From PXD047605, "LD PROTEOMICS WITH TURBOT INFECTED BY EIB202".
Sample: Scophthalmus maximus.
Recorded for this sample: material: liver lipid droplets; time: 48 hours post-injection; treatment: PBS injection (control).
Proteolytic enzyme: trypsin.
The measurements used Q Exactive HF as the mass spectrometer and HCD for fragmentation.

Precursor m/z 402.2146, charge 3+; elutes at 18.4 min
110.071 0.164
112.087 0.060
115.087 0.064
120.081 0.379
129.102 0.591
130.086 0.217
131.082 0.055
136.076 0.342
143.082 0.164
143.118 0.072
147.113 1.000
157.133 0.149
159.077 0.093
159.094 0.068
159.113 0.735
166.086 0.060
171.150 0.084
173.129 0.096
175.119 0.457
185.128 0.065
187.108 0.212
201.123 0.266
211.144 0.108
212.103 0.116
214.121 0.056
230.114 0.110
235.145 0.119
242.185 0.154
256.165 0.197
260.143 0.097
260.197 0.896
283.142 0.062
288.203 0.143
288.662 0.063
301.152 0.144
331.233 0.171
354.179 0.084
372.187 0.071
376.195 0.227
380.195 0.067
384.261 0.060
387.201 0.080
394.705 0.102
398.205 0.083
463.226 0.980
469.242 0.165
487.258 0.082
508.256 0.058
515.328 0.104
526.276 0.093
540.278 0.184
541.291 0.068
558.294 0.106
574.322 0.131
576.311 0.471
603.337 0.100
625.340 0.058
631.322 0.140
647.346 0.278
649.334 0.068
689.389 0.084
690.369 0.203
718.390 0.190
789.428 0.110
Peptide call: SVASAAAALSSNR [99%]
Mods: none | Molecular formula: C48H85N17O19 | Precursor error: +1.0 ppm | Matched intensity: 41% | Cleavages seen: 8 of 12 | Precursor neutral mass: 1203.622 Da | Peptide ends: one end was not made by the enzyme | Order not fixed by the main ion series: S1-V2, A3-A5, S11-N12
Explained peaks: 112.087 = R-NH3 immonium | 159.113 = a2 | 175.119 = y1 | 187.108 = b2 | 212.103 = int. ASA-H2O | 214.121 = int. AAA | 230.114 = int. ASA | 256.165 = int. AAL | 288.662 = y5++ | 301.152 = int. ASAA | 376.195 = y3 | 398.205 = b5-H2O | 463.226 = y4 | 469.242 = b6-H2O | 487.258 = b6 | 540.278 = b7-H2O | 558.294 = b7 | 576.311 = y5 | 647.346 = y6 | 718.390 = y7 | 789.428 = y8